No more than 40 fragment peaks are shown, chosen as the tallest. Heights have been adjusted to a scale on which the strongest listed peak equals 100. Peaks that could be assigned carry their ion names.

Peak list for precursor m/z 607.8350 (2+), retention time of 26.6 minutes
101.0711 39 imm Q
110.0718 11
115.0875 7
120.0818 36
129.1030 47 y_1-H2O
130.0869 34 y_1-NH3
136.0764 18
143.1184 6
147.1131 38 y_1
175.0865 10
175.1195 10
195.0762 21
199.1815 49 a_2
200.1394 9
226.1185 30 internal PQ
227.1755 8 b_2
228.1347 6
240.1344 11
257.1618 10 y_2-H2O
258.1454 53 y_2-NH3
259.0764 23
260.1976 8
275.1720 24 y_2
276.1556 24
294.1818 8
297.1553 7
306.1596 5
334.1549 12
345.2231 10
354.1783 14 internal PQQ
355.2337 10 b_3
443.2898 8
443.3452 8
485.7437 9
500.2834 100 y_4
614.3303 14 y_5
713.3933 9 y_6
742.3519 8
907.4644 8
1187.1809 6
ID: ILQM[Oxidation]VNPQQK
Est. probability: 99%
Other possibilities: none in contention
PTMs: oxidation on M4 | Error: +5.4 ppm | Matched intensity: 62% | Bonds covered: 7 of 9

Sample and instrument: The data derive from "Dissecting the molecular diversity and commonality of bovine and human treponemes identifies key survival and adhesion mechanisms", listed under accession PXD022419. The sample: material: cell pellet. The digest was prepared with trypsin. Acquired on Q Exactive.